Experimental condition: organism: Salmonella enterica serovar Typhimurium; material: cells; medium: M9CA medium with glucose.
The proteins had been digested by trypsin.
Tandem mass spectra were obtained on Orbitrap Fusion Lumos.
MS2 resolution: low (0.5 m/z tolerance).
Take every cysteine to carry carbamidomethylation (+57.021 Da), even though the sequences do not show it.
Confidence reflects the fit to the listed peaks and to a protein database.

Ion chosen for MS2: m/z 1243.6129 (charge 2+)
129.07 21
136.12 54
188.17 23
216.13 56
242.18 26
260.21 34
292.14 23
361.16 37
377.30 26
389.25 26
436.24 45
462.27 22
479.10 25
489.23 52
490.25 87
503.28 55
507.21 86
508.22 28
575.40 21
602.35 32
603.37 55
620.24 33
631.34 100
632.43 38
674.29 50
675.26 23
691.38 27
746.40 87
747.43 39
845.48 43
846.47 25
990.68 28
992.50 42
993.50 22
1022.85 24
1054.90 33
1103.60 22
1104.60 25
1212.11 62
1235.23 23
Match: NTYGALASM[+15.9949]ELAQQFVDKNELK
Assignment confidence: confident, 99%
PTMs: oxidation on M9
Calculated monoisotopic mass: 2485.2159 Da
Explained intensity: 86%
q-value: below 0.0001
Observed mass: 2485.211 Da
Order not fixed by the main ion series: N1-T2, S8-Q14, L21-K22
Peak labels: 129.07 -> y_1-H2O, 136.12 -> imm(Y), 188.17 -> a_2, 216.13 -> b_2, 242.18 -> y_2-H2O, 260.21 -> y_2, 361.16 -> b_3-H2O, 389.25 -> y_3, 436.24 -> b_4, 479.10 -> a_5, 489.23 -> b_5-H2O, 490.25 -> b_5-NH3, 503.28 -> y_4, 507.21 -> b_5, 508.22 -> b_5 M+1, 602.35 -> b_6-H2O, 603.37 -> b_6-NH3, 620.24 -> b_6, 631.34 -> y_5, 632.43 -> y_5 M+1, 674.29 -> b_7-NH3, 675.26 -> b_7-NH3 M+1, 691.38 -> b_7, 746.40 -> y_6, 747.43 -> y_6 M+1, 845.48 -> y_7, 846.47 -> y_7 M+1, 990.68 -> y_17 2+, 992.50 -> y_8, 993.50 -> y_8 M+1, 1054.90 -> y_19 2+, 1103.60 -> y_9-NH3